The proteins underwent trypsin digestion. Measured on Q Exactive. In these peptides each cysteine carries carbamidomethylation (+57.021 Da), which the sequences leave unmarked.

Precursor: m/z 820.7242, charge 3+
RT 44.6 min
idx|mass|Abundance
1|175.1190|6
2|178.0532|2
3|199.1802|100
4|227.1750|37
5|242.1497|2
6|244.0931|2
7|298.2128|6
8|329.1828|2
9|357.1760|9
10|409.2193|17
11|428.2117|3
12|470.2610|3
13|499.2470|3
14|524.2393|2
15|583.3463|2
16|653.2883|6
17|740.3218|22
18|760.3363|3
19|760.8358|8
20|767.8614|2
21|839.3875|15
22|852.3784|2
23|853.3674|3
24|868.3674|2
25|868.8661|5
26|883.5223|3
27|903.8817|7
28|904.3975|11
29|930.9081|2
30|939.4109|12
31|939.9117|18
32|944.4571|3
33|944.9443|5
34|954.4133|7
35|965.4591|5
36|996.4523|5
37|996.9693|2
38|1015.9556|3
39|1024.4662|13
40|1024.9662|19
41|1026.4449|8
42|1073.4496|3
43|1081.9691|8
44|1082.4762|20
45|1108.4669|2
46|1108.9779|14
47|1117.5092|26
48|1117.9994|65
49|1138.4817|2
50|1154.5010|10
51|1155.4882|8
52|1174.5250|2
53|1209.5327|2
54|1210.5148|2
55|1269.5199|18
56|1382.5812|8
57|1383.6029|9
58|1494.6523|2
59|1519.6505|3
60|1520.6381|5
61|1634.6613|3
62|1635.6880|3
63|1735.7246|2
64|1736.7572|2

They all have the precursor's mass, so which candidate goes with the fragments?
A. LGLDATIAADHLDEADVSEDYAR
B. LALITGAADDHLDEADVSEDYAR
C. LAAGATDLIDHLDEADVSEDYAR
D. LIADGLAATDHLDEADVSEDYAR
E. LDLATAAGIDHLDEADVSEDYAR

D - LIADGLAATDHLDEADVSEDYAR. Series b and y, matched ions: 15 for A, 15 for B, 13 for C, 24 for D and 14 for E.

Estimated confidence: confident
Identified fragments: 175.1190 (y1), 409.2193 (y3), 524.2393 (y4), 653.2883 (y5), 740.3218 (y6), 839.3875 (y7), 954.4133 (y8), 1154.5010 (y10), 1269.5199 (y11), 1382.5812 (y12), 1519.6505 (y13), 760.3363 (y13^2), 1634.6613 (y14), 1735.7246 (y15), 868.3674 (y15^2), 903.8817 (y16^2), 939.4109 (y17^2), 1024.4662 (y19^2), 1081.9691 (y20^2), 1117.5092 (y21^2), 227.1750 (b2), 298.2128 (b3), 470.2610 (b5), 583.3463 (b6), 930.9081 (y17-NH3^2), 1015.9556 (y19-NH3^2), 1073.4496 (y20-NH3^2), 1108.9779 (y21-NH3^2), 199.1802 (a2), 242.1497 (int. GLA), 244.0931 (int. ADG), 357.1760 (int. IADG), 939.9117 (y17^2 iso1), 1024.9662 (y19^2 iso1), 1082.4762 (y20^2 iso1)